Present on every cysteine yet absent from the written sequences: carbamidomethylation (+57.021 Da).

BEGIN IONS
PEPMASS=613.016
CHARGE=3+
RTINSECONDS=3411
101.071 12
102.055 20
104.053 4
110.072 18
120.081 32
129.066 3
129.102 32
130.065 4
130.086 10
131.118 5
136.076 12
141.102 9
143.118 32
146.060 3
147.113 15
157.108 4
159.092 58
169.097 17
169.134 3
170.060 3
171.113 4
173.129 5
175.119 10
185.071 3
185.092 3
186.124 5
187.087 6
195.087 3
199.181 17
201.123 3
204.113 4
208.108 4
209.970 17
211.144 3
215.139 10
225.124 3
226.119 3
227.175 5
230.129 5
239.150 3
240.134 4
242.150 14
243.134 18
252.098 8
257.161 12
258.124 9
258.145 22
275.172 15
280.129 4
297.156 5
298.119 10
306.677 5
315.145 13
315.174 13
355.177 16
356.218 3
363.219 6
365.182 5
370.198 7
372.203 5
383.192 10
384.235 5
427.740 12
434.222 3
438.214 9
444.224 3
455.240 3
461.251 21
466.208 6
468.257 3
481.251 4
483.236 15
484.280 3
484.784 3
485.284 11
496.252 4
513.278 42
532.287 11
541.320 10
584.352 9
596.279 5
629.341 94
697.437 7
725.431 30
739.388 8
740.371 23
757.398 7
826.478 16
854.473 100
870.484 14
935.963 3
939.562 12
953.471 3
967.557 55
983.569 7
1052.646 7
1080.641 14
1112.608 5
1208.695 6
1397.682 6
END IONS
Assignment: RLNEVIELLQPAWQK
Chance of being right: 99%
Elemental formula: C84H137N23O23 | Explained intensity: 74% | Protein: Protein YihD (yihD, P0ADQ1) | Protein positions: 5-19 | Species: Escherichia coli | Measured neutral mass: 1836.026 Da
Matched peaks: immonium Q at 101.071 | immonium E at 102.055 | y1-H2O at 129.102 | y1-NH3 at 130.086 | internal-PA-CO at 141.102 | y1 at 147.113 | immonium W at 159.092 | internal-PA at 169.097 | internal-LL-CO at 199.181 | internal-IE-CO at 215.139 | internal-IE-H2O at 225.124 | internal-QP at 226.119 | internal-LL at 227.175 | internal-AW-CO at 230.129 | internal-LQ at 242.150 | internal-IE at 243.134 | y2-H2O at 257.161 | internal-AW at 258.124 | y2-NH3 at 258.145 | y2 at 275.172 | internal-QPA at 297.156 | b5++ at 306.677 | internal-WQ at 315.145 | y5++ at 315.174 | internal-PAW at 355.177 | internal-IEL at 356.218 | b6++ at 363.219 | b3 at 384.235 | b7++ at 427.740 | y3-NH3 at 444.224 | y3 at 461.251 | internal-QPAW at 483.236 | b8++ at 484.280 | b8++ isotope at 484.784 | a4 at 485.284 | b4-NH3 at 496.252 | b4 at 513.278 | y4 at 532.287 | y5 at 629.341 | a6 at 697.437 | b6 at 725.431 | y6-NH3 at 740.371 | y6 at 757.398 | a7 at 826.478 | b7 at 854.473 | y7 at 870.484 | a8 at 939.562 | b8 at 967.557 | y8 at 983.569 | a9 at 1052.646 | b9 at 1080.641 | y9 at 1112.608 | b10 at 1208.695

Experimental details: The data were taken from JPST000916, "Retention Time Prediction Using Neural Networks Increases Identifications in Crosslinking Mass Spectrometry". The sample was prepared from Escherichia coli. Sample conditions: strain: K-12 BW25113; material: cell lysate (soluble high molecular weight proteome); treatment: crosslinked with disuccinimidyl suberate; extract: SEC fractions pooled, SCX and hSAX fractionation; fraction: SCX 18, hSAX 10. The digestion used trypsin. Mass spectrometer: Q Exactive.